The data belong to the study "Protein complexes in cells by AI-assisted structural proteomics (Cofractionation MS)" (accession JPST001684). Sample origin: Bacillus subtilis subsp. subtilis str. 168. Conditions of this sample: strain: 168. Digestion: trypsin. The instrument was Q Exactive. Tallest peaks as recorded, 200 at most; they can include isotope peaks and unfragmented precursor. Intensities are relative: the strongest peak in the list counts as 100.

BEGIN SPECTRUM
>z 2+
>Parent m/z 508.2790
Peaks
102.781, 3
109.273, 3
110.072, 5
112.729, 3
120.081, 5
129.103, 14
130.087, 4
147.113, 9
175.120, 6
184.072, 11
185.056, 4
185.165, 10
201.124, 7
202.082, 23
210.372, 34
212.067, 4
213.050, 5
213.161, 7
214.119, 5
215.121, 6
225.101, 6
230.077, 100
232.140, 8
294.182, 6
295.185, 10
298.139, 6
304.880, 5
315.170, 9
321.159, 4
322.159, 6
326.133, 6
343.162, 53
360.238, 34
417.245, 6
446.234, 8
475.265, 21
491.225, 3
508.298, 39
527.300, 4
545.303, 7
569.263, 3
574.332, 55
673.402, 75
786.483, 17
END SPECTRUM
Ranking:
  NDIVVDGRK - 0.99
Calculated mass: 1014.5458 Da
Matched intensity: 68%
Bond coverage: 6 of 8
Source protein: Lipoate-protein ligase LplJ (lplJ, O07608)
Taxon: Bacillus subtilis
Order taken from the database: N1-D2, G7-R8
Interpreted peaks: y(1)-H2O at 129.103 | y(1)-NH3 at 130.087 | y(1) at 147.113 | int IV-CO at 185.165 | a(2) at 202.082 | b(2)-H2O at 212.067 | b(2)-NH3 at 213.050 | int IV at 213.161 | b(2) at 230.077 | a(3) at 315.170 | b(3)-NH3 at 326.133 | b(3) at 343.162 | y(3) at 360.238 | y(4) at 475.265 | y(5) at 574.332 | y(6) at 673.402 | y(7) at 786.483